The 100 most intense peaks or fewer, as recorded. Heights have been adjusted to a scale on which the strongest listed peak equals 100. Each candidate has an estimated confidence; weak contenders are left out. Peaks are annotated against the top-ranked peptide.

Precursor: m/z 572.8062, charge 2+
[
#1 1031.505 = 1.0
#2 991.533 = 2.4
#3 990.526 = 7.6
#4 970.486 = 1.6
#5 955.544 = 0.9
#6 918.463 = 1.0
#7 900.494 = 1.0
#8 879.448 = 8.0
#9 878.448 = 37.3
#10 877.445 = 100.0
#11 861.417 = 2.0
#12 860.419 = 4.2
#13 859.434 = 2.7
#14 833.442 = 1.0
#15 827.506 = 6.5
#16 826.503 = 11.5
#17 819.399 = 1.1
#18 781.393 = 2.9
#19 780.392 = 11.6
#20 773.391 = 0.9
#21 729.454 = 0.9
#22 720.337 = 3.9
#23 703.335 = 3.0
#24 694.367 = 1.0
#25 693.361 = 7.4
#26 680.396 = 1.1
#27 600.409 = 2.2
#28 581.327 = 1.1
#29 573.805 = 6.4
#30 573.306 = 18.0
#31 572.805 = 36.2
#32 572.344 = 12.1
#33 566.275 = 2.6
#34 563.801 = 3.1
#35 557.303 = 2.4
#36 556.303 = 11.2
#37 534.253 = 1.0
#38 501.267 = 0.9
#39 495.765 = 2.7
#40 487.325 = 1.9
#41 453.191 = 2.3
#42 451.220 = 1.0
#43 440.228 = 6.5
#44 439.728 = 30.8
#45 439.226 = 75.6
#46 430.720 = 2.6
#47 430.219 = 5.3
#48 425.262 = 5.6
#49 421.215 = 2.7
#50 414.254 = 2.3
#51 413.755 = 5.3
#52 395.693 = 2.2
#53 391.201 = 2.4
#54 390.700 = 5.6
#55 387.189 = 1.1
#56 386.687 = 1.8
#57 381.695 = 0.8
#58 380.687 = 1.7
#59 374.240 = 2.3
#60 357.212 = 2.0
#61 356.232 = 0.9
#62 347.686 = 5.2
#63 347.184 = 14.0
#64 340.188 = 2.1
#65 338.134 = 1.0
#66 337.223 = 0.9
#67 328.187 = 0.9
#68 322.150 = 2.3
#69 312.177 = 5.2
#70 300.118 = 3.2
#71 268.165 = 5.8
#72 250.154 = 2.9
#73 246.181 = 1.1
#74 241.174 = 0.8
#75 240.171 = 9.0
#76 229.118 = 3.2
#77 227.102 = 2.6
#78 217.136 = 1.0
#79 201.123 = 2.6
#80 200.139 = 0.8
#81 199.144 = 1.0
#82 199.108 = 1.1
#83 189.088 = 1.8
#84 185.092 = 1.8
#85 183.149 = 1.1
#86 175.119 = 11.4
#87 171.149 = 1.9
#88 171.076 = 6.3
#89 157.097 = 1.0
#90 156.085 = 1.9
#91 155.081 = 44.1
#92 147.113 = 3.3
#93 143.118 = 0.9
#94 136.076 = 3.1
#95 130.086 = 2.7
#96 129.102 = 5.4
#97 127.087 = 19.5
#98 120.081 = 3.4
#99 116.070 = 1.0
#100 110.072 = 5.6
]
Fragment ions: 877.445 y_7+; 439.226 y_7++; 155.081 b_2+; 878.448 y_7+ M+1; 572.805 precursor++; 439.728 y_7++ M+1; 127.087 a_2+; 573.306 precursor++ M+1; 347.184 y_5++; 780.392 y_6+; 175.119 y_1+; 556.303 y_4+; 240.171 a_3+; 879.448 y_7+ M+2; 990.526 y_8+; 693.361 y_5+; 440.228 y_7++ M+2; 573.805 precursor++ M+2; 268.165 b_3+; 425.262 y_3+; 110.072 imm. H; 390.700 y_6++; 430.219 y_7-H2O++; 347.686 y_5++ M+1; 312.177 y_2+; 860.419 y_7-NH3+; 563.801 precursor-H2O++; 703.335 int(PSHMIH); 781.393 y_6+ M+1; 250.154 b_3-H2O+; 859.434 y_7-H2O+; 495.765 y_8++; 566.275 int(PSHMI); 430.720 y_7-H2O++ M+1; 391.201 y_6++ M+1; 557.303 y_4+ M+1; 991.533 y_8+ M+1; 322.150 int(PSH); 453.191 int(PSHM); 861.417 y_7-NH3+ M+1; 156.085 b_2+ M+1; 185.092 int(PS); 970.486 b_9+; 694.367 y_5+ M+1; 157.097 int(PS-CO); 381.695 y_6-H2O++; 241.174 a_3+ M+1
Top candidate: GPIPSHMIHR (prob. 0.99)
PTMs: none
Elemental formula: C50H81N17O12S
Calculated mass: 1143.5971 Da
Bonds covered: 8 of 9
Source protein: Dual specificity protein kinase CLK3 (CLK3, P49761)
Position in protein: 391-400
Organism: Homo sapiens
Observed mass: 1143.598 Da
Order not fixed by the main ion series: G1-P2

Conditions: The sample was obtained from Homo sapiens. Which fragmentation method? HCD.